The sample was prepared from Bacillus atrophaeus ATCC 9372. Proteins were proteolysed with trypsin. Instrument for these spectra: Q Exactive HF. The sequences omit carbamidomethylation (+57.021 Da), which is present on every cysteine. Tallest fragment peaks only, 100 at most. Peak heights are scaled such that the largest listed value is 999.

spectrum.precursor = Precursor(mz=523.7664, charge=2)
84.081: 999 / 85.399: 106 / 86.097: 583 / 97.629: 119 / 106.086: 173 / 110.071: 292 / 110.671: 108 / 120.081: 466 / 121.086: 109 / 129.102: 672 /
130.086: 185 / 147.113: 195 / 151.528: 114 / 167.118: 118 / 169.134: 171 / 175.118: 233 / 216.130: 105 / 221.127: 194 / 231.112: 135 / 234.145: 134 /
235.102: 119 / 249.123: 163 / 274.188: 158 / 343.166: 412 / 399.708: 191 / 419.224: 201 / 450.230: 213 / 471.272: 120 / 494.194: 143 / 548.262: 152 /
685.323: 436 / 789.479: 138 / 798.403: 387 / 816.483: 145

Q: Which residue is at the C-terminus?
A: K, that is, lysine.

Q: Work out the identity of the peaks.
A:
ion	m/z
immonium K-NH3	84.081
immonium L/I	86.097
immonium H	110.071
immonium F	120.081
y(1)-H2O	129.102
y(1)-NH3	130.086
y(1)	147.113
y(2)-H2O	216.130
a(2)	221.127
b(2)-H2O	231.112
y(2)	234.145
b(2)	249.123
b(6) 2+	343.166
y(7) 2+	399.708
y(4)	419.224
y(8) 2+	450.230
y(5)	548.262
b(6)	685.323
y(7)	798.403

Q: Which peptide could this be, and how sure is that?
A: FTLHEGQSK [firm, 99%]